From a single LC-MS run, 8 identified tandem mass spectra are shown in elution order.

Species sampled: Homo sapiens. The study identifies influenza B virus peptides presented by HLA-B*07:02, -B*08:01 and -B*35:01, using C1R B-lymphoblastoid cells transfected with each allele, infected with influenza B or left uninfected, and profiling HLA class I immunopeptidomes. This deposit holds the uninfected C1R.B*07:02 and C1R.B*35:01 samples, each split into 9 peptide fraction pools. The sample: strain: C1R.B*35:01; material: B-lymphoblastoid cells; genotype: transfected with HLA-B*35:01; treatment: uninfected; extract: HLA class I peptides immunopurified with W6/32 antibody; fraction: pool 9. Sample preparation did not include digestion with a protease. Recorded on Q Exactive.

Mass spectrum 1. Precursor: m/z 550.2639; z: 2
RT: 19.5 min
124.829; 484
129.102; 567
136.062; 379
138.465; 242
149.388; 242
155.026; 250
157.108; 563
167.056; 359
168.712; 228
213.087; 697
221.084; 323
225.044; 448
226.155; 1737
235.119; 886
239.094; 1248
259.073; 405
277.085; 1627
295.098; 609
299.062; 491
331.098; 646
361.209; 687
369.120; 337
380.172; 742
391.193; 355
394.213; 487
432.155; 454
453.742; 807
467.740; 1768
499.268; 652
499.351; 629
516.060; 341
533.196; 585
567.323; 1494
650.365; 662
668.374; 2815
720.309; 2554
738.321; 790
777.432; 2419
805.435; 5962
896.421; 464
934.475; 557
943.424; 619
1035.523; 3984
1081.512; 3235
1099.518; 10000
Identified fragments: y2 +EM[+15.9949] 295.098; y3 +H 432.155; y4 +T 533.196; y8 943.424; b5 567.323; b6 +T 668.374; b7 +H 805.435; b8 +E 934.475; b8++ 467.740; y2-H2O 277.085; b6-H2O 650.365; b7-H2O++ 394.213; a7 777.432; parent 1099.518
Candidates, best first:
#1 RPAIETHEM[+15.9949] (secure)

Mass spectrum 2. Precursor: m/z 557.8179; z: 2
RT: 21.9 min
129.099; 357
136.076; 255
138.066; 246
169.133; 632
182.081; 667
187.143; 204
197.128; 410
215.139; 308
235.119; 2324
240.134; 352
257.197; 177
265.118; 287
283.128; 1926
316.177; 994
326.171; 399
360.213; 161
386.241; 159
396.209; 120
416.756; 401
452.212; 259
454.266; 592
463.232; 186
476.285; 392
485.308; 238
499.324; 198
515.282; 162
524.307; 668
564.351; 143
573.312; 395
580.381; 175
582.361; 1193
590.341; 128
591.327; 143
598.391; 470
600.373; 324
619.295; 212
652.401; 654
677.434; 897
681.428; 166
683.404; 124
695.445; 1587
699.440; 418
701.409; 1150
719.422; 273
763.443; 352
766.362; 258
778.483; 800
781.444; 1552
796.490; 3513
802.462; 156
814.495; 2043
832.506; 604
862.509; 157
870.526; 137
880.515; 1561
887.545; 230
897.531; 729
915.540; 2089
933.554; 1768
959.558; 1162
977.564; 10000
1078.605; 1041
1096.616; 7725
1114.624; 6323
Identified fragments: y1 +Y 182.081; y2 +T 283.128; y3 +L 396.209; y4 +K 524.307; y5 +K 652.401; y6 +E 781.444; y7 +V 880.515; y8 +P 977.564; b2 +HP 235.119; b4 +VE 463.232; b5 +K 591.327; b6 +K 719.422; b6++ 360.213; b7 +L 832.506; b7++ 416.756; b8 +T 933.554; y2-H2O 265.118; y6-H2O 763.443; y7-H2O 862.509; y8-H2O 959.558; b3-H2O 316.177; b5-H2O 573.312; b6-H2O 701.409; b7-H2O 814.495; b8-H2O 915.540; parent 1114.624; int PV-CO 169.133; int LT-CO 187.143; int PV 197.128; int LT 215.139; int KK 257.197; int PVE 326.171; int EKK 386.241; int PVEK 454.266; int VEKK 485.308; int EKKL 499.324; int PVEKK 582.361; int PVEKKL 695.445; Imm-Y 136.076
Candidates, best first:
#1 HPVEKKLTY (secure)

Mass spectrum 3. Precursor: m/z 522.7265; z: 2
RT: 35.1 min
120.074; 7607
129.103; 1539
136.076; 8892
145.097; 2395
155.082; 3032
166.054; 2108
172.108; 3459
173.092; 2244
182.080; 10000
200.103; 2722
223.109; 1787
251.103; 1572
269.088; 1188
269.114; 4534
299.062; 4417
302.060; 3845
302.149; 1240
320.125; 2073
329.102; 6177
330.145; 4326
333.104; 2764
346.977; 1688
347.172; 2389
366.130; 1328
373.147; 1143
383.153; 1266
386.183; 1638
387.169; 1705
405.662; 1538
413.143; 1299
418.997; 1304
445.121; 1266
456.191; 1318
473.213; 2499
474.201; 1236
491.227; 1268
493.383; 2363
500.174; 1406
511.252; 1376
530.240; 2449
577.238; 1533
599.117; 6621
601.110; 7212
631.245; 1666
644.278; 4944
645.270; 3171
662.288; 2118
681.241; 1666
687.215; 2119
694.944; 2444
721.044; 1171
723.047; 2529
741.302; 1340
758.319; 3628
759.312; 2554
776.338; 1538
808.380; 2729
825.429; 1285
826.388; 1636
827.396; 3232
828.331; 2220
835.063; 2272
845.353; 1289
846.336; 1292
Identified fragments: y1 +Y 182.080; y2 +S 269.114; y3 +N 383.153; y8 845.353; b2 +QA 200.103; b3 +F 347.172; b5 +GS 491.227; b7 +GN 662.288; b8 +N 776.338; y2-H2O 251.103; y3-NH3 366.130; y7-NH3 681.241; y8-NH3 828.331; b3-NH3 330.145; b4-H2O 386.183; b4-NH3 387.169; b5-H2O 473.213; b5-NH3 474.201; b6-H2O 530.240; b7-H2O 644.278; b7-NH3 645.270; b8-H2O 758.319; b8-NH3 759.312; b9-NH3 846.336; a2 172.108; int SGNN 373.147; Imm-Y 136.076
Candidates, best first:
#1 QAFGSGNNSY (secure)

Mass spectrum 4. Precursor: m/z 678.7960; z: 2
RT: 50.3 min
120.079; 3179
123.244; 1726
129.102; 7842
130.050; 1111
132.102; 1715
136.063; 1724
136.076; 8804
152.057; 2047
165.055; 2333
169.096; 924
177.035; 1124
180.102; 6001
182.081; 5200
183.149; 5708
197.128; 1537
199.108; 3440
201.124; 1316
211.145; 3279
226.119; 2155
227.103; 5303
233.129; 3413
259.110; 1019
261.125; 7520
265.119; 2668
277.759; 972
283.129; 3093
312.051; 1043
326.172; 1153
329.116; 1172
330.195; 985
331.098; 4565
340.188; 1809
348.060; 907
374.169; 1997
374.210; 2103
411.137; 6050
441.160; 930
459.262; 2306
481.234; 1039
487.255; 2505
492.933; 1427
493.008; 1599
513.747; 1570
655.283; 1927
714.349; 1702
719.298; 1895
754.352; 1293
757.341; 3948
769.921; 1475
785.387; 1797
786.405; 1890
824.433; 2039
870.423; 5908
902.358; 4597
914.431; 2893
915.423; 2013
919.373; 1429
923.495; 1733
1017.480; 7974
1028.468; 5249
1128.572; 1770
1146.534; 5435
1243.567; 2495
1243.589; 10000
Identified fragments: y1 +Y 182.081; y2 +M[+15.9949] 329.116; b2 +YP 261.125; b3 +L 374.210; b6 +PEN 714.349; b7 +A 785.387; b8 +E 914.431; b9 +N 1028.468; y2-CH4SO 265.119; a2 233.129; Imm-Y 136.076
Candidates, best first:
#1 YPLPENAENM[+15.9949]Y (secure)
Apparently also in the isolation window: LPEFIKDGSSTY, 2+, precursor 678.84. Ions: b2 211.145; y2 283.129; b3 340.188; b4 487.255; y7 757.341; y8 870.423; y10 1146.534; y11 1243.589

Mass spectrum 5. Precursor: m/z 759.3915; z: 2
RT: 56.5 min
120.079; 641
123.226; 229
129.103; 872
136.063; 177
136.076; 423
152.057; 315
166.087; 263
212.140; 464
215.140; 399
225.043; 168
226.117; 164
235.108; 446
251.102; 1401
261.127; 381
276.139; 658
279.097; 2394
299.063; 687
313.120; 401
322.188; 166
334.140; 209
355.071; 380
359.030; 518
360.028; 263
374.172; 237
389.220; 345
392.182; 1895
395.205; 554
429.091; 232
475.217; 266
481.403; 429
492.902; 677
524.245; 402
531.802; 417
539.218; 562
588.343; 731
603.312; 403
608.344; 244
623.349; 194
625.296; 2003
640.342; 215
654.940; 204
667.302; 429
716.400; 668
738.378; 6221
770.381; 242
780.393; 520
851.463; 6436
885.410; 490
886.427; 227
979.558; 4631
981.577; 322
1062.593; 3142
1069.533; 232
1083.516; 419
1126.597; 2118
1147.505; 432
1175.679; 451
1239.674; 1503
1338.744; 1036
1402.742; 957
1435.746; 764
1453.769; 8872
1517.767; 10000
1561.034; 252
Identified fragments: y3 +RGY 395.205; y4 +E 524.245; y5 +T 625.296; y6 +L 738.378; y7 +I 851.463; y8 +K 979.558; y9 +M[+15.9949] 1126.597; y10 +L 1239.674; y11 +Y 1402.742; b2 +DY 279.097; b3 +L 392.182; b4 +M[+15.9949] 539.218; b6 +KI 780.393; b10++ 640.342; y9-CH4SO 1062.593; y10-CH4SO 1175.679; y11-CH4SO 1338.744; b3-H2O 374.172; b4-CH4SO 475.217; b5-CH4SO 603.312; b6-CH4SO 716.400; a2 251.102; parent 1517.767; int LT 215.140; int LM[+15.9949] 261.127; int M[+15.9949]K 276.139; int LM[+15.9949]K 389.220; Imm-Y 136.076
Candidates, best first:
#1 DYLM[+15.9949]KILTERGY (secure)

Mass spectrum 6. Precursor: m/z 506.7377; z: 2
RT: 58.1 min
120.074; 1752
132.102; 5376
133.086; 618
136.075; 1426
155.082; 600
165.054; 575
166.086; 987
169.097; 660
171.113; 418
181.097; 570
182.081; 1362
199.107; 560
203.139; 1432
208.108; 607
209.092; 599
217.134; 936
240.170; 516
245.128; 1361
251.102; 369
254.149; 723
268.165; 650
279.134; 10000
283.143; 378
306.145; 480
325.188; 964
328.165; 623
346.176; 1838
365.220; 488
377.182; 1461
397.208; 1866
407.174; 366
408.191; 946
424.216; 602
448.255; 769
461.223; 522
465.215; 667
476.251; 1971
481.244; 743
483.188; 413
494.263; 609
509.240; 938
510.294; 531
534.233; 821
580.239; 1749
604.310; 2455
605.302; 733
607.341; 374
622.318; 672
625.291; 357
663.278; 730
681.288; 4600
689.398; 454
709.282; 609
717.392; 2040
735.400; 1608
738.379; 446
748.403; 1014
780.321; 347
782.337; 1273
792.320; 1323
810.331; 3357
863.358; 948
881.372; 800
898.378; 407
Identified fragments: y1 +L 132.102; y2 +A 203.139; b2 +TP 199.107; b3 +F 346.176; b4 +Y 509.240; b6 +GD 681.288; b7 +E 810.331; b8 +A 881.372; b2-H2O 181.097; b3-H2O 328.165; b6-H2O 663.278; b7-H2O 792.320; b8-H2O 863.358; a2 171.113; a4 481.244; a7 782.337; int PFY 408.191; int PFYG 465.215; int FYGD 483.188; int PFYGD 580.239; int PFYGDE 709.282; Imm-Y 136.075
Candidates, best first:
#1 TPFYGDEAL (secure)

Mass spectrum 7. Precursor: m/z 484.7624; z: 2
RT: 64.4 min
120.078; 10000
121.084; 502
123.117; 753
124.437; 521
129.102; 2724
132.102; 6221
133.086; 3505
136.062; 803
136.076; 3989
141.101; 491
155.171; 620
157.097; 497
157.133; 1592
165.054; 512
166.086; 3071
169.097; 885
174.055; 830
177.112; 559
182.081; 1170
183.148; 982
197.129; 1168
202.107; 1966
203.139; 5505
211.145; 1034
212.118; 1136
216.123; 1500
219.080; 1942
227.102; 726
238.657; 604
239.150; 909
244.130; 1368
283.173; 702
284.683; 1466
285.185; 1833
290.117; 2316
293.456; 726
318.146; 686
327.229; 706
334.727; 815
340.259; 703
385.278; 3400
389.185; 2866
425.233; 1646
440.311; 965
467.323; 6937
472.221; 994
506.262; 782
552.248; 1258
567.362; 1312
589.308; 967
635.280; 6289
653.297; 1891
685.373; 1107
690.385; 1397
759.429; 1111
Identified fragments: y1 +L 132.102; y2 +A 203.139; b2 +M[+15.9949]A 219.080; b3 +A 290.117; b4 +V 389.185; b5 +Y 552.248; b6 +T 653.297; b6-H2O 635.280; Imm-Y 136.076
Candidates, best first:
#1 M[+15.9949]AAVYTIAL (secure)

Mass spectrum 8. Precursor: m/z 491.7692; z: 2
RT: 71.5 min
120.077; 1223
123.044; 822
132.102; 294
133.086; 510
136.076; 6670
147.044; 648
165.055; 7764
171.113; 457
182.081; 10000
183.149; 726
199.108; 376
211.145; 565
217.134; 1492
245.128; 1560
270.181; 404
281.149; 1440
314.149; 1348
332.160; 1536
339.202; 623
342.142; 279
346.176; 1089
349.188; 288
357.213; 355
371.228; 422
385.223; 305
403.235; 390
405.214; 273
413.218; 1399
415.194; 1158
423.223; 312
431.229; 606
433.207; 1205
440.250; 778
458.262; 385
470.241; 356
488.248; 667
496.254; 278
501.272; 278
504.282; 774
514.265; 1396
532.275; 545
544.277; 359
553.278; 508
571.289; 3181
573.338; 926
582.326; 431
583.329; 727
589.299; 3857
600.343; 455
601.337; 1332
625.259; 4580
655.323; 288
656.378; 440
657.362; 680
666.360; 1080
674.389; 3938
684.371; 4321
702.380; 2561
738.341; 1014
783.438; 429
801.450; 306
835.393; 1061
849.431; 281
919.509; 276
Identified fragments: y1 +Y 182.081; y2 +V 281.149; b2 +TP 199.108; b3 +F 346.176; b4 +S 433.207; b5 +V 532.275; b6 +G 589.299; b7 +L 702.380; b8 +V 801.450; b4-H2O 415.194; b5-H2O 514.265; b6-H2O 571.289; b7-H2O 684.371; b8-H2O 783.438; a2 171.113; a4 405.214; a5 504.282; a7 674.389; int PF-CO 217.134; int PF 245.128; int VGL 270.181; int PFS-H2O 314.149; int PFS 332.160; int SVGL 357.213; int PFSV 431.229; int PFSVG 488.248; int PFSVGL 601.337; Imm-Y 136.076
Candidates, best first:
#1 TPFSVGLVY (secure)